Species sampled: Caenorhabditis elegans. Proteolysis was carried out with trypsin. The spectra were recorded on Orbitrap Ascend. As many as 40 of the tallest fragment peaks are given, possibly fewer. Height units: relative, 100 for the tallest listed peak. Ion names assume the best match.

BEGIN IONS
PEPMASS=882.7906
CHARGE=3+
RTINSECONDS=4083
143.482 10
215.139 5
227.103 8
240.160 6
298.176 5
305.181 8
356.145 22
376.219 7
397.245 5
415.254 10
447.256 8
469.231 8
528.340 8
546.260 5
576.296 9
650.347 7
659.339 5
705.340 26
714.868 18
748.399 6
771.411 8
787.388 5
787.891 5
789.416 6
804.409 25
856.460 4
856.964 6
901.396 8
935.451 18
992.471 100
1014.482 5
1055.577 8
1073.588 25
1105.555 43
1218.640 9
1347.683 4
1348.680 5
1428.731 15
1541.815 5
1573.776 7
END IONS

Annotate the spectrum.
{"215.139": "internal IT", "227.103": "internal PE", "305.181": "y3+", "356.145": "internal PEE", "376.219": "y4+", "415.254": "internal ITTV", "447.256": "y5+", "469.231": "internal PEEI", "576.296": "y6+", "650.347": "b11++", "705.340": "y7+", "714.868": "b12++", "771.411": "b13++", "787.388": "y15++", "787.891": "y15++ M+1", "804.409": "y8+", "856.460": "b15++", "856.964": "b15++ M+1", "935.451": "y9+", "992.471": "y10+", "1105.555": "y11+", "1218.640": "y12+", "1347.683": "y13+", "1348.680": "y13+ M+1", "1428.731": "b12+", "1541.815": "b13+", "1573.776": "y15+"}

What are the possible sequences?
RITTVLNM(+15.99)KPEEILGMVEEAAGTK
Confidence in the match: strong

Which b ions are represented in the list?
b11, b12, b13 and b15.